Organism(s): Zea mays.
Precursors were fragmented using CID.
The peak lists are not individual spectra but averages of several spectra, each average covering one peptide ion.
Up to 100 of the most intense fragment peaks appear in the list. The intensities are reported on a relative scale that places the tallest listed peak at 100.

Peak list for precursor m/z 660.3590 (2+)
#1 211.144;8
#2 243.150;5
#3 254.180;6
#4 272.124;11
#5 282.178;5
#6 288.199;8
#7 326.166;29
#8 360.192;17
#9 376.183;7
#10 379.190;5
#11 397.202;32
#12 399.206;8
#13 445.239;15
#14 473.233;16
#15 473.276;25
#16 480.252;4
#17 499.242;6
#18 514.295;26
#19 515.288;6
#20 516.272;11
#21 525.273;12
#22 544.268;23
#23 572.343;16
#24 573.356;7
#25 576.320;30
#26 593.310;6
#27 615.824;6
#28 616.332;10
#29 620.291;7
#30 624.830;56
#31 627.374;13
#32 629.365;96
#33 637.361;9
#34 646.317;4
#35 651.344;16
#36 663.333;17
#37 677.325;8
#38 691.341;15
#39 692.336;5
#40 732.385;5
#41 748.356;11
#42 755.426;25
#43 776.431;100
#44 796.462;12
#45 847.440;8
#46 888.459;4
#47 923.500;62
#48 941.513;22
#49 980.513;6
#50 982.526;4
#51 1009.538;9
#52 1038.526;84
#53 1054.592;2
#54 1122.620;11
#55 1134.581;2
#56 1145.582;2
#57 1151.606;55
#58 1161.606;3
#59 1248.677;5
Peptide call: APLDFFGVINAR - 99%
Modified residues: none; Monoisotopic mass: 1318.7034 Da; Bonds covered: 10 of 11; Stretches of unproven order: N10-A11
Annotation: 211.144 (internal PL), 254.180 (a3), 282.178 (b3), 326.166 (internal PLD), 360.192 (y3), 376.183 (internal LDF), 379.190 (b4-H2O), 397.202 (b4), 473.233 (internal PLDF), 473.276 (y4), 516.272 (a5), 544.268 (b5), 572.343 (y5), 573.356 (y5 13C), 615.824 (y11-H2O++), 616.332 (y11-H2O++ 13C), 620.291 (internal PLDFF), 624.830 (y11++), 629.365 (y6), 651.344 (prec-H2O++), 663.333 (a6), 677.325 (internal PLDFFG), 691.341 (b6), 692.336 (b6 13C), 748.356 (b7), 776.431 (y7), 923.500 (y8), 1038.526 (y9), 1134.581 (y10-NH3), 1145.582 (b11), 1151.606 (y10), 1248.677 (y11)